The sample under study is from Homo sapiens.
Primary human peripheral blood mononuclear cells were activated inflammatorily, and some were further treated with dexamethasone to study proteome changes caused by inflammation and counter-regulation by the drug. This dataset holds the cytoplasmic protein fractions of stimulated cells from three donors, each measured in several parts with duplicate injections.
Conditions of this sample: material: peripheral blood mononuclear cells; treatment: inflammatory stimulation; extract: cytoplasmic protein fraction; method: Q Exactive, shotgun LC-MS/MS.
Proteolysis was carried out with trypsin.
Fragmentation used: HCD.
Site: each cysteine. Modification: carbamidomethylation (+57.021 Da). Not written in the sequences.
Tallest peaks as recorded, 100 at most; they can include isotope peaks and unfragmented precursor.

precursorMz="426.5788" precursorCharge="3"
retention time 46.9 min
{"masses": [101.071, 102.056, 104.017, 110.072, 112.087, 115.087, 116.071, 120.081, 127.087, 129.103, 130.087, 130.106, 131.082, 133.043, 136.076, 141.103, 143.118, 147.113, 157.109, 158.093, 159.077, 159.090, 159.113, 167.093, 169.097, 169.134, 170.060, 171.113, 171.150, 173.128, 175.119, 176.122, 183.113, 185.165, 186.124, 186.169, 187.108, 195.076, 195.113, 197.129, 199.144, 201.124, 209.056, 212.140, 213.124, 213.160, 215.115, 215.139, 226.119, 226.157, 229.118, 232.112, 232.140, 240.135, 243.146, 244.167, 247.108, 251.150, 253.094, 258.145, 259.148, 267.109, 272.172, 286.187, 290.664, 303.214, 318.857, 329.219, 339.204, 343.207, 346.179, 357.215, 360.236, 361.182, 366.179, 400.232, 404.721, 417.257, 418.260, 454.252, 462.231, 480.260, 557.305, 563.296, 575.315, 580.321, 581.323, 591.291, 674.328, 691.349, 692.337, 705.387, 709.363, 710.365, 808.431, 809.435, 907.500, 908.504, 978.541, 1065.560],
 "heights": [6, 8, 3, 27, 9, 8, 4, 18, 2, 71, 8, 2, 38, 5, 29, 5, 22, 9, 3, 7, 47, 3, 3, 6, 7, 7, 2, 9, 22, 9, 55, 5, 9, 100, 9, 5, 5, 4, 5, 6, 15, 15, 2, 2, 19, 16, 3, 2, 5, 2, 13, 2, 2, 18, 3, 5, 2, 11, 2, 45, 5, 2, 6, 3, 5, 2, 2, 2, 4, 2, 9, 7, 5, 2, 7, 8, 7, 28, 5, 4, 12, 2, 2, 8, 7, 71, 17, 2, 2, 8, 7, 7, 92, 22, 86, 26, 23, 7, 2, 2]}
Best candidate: LVSAVVEYGGKR - secure
Modifications: none | Calculated mass: 1276.7139 Da | Mass error: +0.5 ppm | Explained intensity: 74% | Backbone bonds with an ion: 10 of 11 | Protein match: Vacuolar protein sorting-associated protein 45 (VPS45, Q9NRW7) | Position in protein: 422-433 | Observed mass: 1276.715 Da | Order not fixed by the main ion series: L1-V2
Fragment annotation:
imm. E	102.056
imm. R-NH3	112.087
int. SA-CO	131.082
imm. Y	136.076
int. AV-CO	143.118
y1-H2O	157.109
y1-NH3	158.093
int. SA	159.077
int. VS-CO	159.113
int. VS-H2O	169.097
int. AV	171.113
int. VV-CO	171.150
y1	175.119
y1 iso1	176.122
a2	185.165
int. GK	186.124
a2 iso1	186.169
int. VS	187.108
int. VV	199.144
int. VE-CO	201.124
b2	213.160
int. VE	229.118
int. VSA-H2O	240.135
int. GGK	243.146
int. VSA	258.145
int. VSA iso1	259.148
y2-NH3	286.187
y5^2+	290.664
y2	303.214
y3-NH3	343.207
y6-H2O^2+	346.179
int. VSAV	357.215
y3	360.236
y4-NH3	400.232
y7^2+	404.721
y4	417.257
y4 iso1	418.260
y8^2+	454.252
y5-NH3	563.296
y5	580.321
y5 iso1	581.323
y6-H2O	691.349
y6-NH3	692.337
y6	709.363
y6 iso1	710.365
y7	808.431
y7 iso1	809.435
y8	907.500
y8 iso1	908.504
y9	978.541